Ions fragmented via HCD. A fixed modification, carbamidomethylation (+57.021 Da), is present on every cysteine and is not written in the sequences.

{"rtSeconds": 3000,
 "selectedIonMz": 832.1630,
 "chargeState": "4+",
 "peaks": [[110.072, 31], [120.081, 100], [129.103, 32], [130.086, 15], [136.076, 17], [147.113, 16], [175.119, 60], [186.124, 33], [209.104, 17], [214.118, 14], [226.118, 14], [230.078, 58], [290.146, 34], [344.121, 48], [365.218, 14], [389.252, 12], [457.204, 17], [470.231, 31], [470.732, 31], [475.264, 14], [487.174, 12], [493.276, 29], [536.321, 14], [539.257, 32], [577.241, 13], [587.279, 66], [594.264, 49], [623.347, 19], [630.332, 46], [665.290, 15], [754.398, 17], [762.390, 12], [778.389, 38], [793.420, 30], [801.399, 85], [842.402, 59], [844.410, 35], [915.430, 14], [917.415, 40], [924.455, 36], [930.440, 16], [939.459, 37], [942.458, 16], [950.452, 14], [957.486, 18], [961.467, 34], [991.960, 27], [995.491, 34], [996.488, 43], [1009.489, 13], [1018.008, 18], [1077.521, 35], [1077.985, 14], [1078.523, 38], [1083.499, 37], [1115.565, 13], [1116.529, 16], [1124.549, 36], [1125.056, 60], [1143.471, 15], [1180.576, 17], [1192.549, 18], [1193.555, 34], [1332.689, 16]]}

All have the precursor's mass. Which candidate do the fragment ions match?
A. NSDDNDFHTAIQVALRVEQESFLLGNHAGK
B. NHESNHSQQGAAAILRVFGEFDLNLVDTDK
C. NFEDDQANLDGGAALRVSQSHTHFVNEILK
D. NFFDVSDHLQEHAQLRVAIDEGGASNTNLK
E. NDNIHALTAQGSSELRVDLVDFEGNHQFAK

E; NDNIHALTAQGSSELRVDLVDFEGNHQFAK.

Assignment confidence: 99%
Labelled peaks:
y1: 147.113
y3: 365.218
y4: 493.276
y5: 630.332
y7: 801.399
y8: 930.440
y9: 1077.521
y9²⁺: 539.257
y10: 1192.549
y20²⁺: 1124.549
b2: 230.078
b3: 344.121
b4: 457.204
b5: 594.264
b6: 665.290
b7: 778.389
b9: 950.452
b10: 1078.523
b18²⁺: 961.467
b19²⁺: 1018.008
b21²⁺: 1125.056
b23³⁺: 842.402
y1-H2O: 129.103
y1-NH3: 130.086
y4-H2O: 475.264
y20-H2O²⁺: 1115.565
b5-NH3: 577.241
b19-NH3²⁺: 1009.489
b21-NH3²⁺: 1116.529
internal-HA: 209.104
immonium H: 110.072
immonium F: 120.081